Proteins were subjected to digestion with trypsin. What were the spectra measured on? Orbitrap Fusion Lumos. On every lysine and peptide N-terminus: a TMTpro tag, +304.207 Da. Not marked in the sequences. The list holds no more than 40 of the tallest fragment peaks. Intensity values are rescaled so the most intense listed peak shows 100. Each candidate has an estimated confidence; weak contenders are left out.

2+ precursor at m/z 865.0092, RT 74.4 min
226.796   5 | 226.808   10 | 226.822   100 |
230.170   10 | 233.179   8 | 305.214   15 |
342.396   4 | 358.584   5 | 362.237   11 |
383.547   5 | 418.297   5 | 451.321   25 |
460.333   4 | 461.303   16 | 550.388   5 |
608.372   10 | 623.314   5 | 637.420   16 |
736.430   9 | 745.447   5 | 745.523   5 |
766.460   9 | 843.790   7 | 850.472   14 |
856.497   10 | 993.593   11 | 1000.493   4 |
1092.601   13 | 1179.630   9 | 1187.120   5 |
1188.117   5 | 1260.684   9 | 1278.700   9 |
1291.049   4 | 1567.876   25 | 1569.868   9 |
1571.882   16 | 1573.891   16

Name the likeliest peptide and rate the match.
GVFQNLESVK [0.99]

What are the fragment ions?
305.214	tag ion
362.237	b1+
451.321	y1+
461.303	b2+
550.388	y2+
608.372	b3+
637.420	y3+
736.430	b4+
766.460	y4+
850.472	b5+
856.497	prec-NH3++
993.593	y6+
1092.601	b7+
1179.630	b8+
1260.684	b9-H2O+
1278.700	b9+

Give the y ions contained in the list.
y1, y2, y3, y4 and y6.

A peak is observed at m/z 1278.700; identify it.
You are looking at b9+ at m/z 1278.700, which corresponds to the first 9 residues (GVFQNLESV), charge 1+.

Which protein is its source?
TolQ protein (tolQ, Q6MQI9), residues 188 to 197.

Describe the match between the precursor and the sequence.
-1.7 ppm, based on a calculated m/z of 865.0106.